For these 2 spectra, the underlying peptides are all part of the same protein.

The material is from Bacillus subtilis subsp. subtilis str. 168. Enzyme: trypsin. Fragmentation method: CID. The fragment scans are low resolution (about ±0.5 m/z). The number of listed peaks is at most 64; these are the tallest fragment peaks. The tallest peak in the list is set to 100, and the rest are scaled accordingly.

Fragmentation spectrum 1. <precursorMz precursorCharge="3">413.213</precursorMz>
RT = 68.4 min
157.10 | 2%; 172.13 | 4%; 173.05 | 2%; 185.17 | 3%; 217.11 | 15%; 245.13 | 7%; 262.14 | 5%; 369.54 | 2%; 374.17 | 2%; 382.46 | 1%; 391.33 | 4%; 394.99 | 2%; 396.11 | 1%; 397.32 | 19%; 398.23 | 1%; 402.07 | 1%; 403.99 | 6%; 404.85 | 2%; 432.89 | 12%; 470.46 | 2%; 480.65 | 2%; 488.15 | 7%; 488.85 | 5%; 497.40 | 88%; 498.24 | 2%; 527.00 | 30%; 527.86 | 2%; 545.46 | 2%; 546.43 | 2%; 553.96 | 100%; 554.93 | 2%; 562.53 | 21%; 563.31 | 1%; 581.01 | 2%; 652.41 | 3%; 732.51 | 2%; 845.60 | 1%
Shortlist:
1) MLEIRGFEDK	0.99
Matched peaks: y9++ (553.96), y8++ (497.40), a2 (217.11), y7++ (432.89), y2 (262.14), y3 (391.33)

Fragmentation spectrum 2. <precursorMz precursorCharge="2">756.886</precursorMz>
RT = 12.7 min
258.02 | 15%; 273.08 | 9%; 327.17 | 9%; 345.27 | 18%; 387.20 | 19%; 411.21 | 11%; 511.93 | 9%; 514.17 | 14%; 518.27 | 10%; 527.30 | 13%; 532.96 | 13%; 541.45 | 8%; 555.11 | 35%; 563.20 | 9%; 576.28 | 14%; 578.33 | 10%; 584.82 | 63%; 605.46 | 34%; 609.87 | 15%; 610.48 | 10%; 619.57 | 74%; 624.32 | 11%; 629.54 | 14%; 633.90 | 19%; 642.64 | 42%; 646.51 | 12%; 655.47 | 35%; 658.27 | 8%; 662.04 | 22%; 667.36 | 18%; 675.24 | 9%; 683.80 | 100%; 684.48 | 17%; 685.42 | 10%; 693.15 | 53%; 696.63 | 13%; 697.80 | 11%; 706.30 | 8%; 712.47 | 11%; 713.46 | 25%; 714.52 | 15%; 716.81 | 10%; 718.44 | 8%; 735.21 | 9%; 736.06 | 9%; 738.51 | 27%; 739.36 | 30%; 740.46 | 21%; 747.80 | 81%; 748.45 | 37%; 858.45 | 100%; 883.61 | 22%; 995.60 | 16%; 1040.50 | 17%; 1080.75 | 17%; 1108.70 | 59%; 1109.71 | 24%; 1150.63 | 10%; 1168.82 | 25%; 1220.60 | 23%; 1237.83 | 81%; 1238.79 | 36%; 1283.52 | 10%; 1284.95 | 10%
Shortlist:
1) TKDERVEHLEEK	0.99
Matched peaks: b7 (858.45), parent-H2O++ (747.80), b10 (1237.83), b10++ (619.57), y9++ (584.82), b9 (1108.70), y10++ (642.64), b10 M+1 (1238.79), b9++ (555.11), y5 (655.47), y9 (1168.82), b9 M+1 (1109.71), y7 (883.61), b3 (345.27), b8 (995.60), b6-NH3 (712.47), y10 (1283.52), y9-H2O (1150.63), y4 (518.27), b3-H2O (327.17)

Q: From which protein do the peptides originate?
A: Acetoin:2,6-dichlorophenolindophenol oxidoreductase subunit alpha (acoA, O31404).

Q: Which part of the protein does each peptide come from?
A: MLEIRGFEDK (23-32), TKDERVEHLEEK (261-272).

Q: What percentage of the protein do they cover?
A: They cover 7% of the protein, 22 of its 333 residues.